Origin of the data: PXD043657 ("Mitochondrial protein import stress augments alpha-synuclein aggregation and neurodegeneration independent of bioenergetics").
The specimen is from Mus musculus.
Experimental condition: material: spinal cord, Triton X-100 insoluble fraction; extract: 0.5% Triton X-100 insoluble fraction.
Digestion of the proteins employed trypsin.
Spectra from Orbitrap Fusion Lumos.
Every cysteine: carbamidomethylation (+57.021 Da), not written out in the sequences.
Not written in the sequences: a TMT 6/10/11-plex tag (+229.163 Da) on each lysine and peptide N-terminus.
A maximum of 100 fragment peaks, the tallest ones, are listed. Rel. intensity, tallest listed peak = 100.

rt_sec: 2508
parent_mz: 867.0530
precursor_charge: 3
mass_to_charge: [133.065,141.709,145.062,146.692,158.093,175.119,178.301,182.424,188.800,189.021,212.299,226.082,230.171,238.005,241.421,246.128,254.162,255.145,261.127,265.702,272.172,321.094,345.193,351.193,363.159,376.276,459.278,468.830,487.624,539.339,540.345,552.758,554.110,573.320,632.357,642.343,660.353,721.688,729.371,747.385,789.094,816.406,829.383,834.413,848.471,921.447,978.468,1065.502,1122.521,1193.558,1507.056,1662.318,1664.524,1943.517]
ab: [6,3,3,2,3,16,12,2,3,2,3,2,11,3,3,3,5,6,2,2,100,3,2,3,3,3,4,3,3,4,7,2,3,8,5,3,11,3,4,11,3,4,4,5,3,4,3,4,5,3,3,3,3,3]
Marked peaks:
145.06 int(GS)
158.09 y1-NH3
175.12 y1
230.17 intact tag
254.16 y2-H2O
255.15 y2-NH3
272.17 y2
459.28 b3
573.32 b5
632.36 a6
642.34 b6-H2O
660.35 b6
729.37 b7-H2O
747.39 b7
816.41 b8-H2O
829.38 y9
834.41 b8
921.45 b9
978.47 b10
1065.50 b11
1122.52 b12
1193.56 b13
Best match: GATGGSSSSGSGAGSCCLGAEGGADPR
How sure: very strong
Could also be: none in contention
Calculated mass: 2598.1237 Da; Mass error: +5.2 ppm; Bonds covered: 13 of 26; Organism: Mus musculus; Measured neutral mass: 2598.137 Da; Order not fixed by the main ion series: G1-T3, G14-L18, G19-D25